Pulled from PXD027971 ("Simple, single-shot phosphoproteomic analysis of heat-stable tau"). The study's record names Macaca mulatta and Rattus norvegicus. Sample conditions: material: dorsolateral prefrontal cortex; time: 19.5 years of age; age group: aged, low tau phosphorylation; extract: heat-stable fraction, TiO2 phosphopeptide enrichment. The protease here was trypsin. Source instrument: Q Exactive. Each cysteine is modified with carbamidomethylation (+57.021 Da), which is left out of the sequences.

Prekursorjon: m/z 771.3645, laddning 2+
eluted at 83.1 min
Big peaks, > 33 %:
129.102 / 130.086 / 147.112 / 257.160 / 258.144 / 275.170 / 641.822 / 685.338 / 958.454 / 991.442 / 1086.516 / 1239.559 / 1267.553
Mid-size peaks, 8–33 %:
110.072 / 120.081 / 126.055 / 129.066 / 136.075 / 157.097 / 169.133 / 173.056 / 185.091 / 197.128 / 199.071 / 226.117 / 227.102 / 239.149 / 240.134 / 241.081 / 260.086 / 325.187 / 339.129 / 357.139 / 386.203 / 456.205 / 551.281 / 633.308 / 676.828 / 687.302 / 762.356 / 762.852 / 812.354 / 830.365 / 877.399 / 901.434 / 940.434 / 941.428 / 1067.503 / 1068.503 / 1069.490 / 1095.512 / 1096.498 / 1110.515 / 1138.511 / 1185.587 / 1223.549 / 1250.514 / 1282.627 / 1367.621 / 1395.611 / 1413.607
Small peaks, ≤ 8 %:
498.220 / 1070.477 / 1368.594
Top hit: unknown